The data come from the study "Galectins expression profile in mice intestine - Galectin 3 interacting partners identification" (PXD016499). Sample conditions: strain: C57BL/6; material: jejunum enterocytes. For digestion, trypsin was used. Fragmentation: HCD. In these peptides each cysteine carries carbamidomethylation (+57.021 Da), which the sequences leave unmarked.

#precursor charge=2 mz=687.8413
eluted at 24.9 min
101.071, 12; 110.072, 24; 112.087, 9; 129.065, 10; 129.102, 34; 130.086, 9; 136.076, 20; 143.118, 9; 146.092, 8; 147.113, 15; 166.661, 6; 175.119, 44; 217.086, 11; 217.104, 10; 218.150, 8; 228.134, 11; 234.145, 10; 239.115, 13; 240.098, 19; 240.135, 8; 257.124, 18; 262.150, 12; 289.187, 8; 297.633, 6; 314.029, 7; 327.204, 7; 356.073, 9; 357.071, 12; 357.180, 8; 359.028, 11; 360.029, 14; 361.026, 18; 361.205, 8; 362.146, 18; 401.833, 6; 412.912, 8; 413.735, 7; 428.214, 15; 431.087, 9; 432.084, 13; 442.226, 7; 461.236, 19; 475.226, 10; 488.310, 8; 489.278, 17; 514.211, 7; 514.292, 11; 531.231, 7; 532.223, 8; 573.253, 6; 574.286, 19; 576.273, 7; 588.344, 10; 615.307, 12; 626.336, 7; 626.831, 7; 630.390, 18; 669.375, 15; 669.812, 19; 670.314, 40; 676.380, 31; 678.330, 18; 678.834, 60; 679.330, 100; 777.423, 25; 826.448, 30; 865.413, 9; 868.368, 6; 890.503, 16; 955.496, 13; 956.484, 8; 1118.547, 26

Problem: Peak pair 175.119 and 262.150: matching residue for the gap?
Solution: It works out to 87.031, which fits serine (S) (residue mass 87.032).

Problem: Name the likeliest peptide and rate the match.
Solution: QQYEHTVQVSR
Assignment confidence: 0.99

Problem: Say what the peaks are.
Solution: 101.071 a1; 110.072 imm. H; 112.087 imm. R-NH3; 136.076 imm. Y; 175.119 y1; 239.115 b2-H2O; 240.098 b2-NH3; 257.124 b2; 262.150 y2; 327.204 int. VQV; 413.735 y7^2; 489.278 y4; 588.344 y5; 678.834 precursor-H2O^2; 679.330 precursor-NH3^2; 826.448 y7; 955.496 y8; 1118.547 y9

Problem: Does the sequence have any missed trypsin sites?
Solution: Zero missed sites.

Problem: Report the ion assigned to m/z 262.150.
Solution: The ion y2 accounts for m/z 262.150: the last 2 residues (SR), charge 1+.

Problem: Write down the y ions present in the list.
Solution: y1, y2, y4, y5, y7, y8 and y9.

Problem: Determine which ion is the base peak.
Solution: m/z 679.330 corresponds to precursor-NH3^2, i.e. the whole peptide after loss of ammonia.